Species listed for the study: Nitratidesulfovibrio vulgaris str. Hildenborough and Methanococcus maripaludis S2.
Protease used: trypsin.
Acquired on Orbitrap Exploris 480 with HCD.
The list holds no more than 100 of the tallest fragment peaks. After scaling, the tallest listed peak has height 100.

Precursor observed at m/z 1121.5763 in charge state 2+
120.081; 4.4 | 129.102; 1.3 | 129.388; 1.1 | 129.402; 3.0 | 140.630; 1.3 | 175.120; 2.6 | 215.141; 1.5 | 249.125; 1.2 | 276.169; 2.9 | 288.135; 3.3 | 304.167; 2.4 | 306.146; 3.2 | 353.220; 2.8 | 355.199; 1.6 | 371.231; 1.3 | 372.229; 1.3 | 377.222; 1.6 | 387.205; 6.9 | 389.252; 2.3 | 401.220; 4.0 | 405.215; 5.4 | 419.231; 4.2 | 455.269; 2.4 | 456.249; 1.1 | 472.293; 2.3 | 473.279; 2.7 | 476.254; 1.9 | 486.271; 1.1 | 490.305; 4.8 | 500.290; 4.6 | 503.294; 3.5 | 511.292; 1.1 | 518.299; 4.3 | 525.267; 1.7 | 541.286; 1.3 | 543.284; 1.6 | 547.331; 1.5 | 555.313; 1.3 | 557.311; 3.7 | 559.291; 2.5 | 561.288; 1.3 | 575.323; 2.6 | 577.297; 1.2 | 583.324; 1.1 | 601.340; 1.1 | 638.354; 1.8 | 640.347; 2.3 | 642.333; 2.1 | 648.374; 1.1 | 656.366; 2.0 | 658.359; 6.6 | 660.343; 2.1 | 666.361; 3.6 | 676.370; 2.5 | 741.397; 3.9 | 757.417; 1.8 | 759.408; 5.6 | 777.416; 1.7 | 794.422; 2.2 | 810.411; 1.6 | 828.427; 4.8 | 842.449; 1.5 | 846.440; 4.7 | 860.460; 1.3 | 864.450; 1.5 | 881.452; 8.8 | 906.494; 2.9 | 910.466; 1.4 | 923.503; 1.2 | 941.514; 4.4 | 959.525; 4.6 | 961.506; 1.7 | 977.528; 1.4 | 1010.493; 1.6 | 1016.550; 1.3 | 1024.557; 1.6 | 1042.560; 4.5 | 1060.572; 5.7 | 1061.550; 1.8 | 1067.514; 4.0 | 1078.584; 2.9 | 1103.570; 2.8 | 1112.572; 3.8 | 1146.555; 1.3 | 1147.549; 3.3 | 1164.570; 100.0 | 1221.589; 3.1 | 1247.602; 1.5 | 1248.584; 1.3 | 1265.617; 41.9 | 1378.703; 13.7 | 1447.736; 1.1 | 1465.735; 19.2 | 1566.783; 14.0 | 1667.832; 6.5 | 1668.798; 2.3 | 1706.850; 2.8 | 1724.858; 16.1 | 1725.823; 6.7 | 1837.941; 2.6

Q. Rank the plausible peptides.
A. VGFTLGTTSLTPGESQYNLTR
Chance of being right: 99%
Runners-up: none in contention

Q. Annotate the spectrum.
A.
| m/z | ion |
|---|---|
| 120.081 | F immonium |
| 129.102 | a2+ |
| 175.120 | y1+ |
| 215.141 | internal TL |
| 249.125 | internal FT |
| 276.169 | y2+ |
| 288.135 | internal GFT-H2O |
| 304.167 | b3+ |
| 306.146 | internal GFT |
| 372.229 | y3-NH3+ |
| 377.222 | a4+ |
| 387.205 | b4-H2O+ |
| 389.252 | y3+ |
| 405.215 | b4+ |
| 419.231 | internal GFTL |
| 486.271 | y4-NH3+ |
| 490.305 | a5+ |
| 500.290 | b5-H2O+ |
| 503.294 | y4+ |
| 518.299 | b5+ |
| 547.331 | a6+ |
| 557.311 | b6-H2O+ |
| 575.323 | b6+ |
| 648.374 | a7+ |
| 658.359 | b7-H2O+ |
| 666.361 | y5+ |
| 676.370 | b7+ |
| 759.408 | b8-H2O+ |
| 777.416 | b8+ |
| 794.422 | y6+ |
| 846.440 | b9-H2O+ |
| 864.450 | b9+ |
| 881.452 | y7+ |
| 910.466 | y17-H2O++ |
| 959.525 | b10-H2O+ |
| 977.528 | b10+ |
| 1010.493 | y8+ |
| 1060.572 | b11-H2O+ |
| 1067.514 | y9+ |
| 1078.584 | b11+ |
| 1112.572 | p-H2O++ |
| 1146.555 | y10-H2O+ |
| 1147.549 | y10-NH3+ |
| 1164.570 | y10+ |
| 1247.602 | y11-H2O+ |
| 1248.584 | y11-NH3+ |
| 1265.617 | y11+ |
| 1378.703 | y12+ |
| 1447.736 | y13-H2O+ |
| 1465.735 | y13+ |
| 1566.783 | y14+ |
| 1667.832 | y15+ |
| 1706.850 | y16-H2O+ |
| 1724.858 | y16+ |
| 1837.941 | y17+ |

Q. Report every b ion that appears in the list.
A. b3, b4, b5, b6, b7, b8, b9, b10 and b11.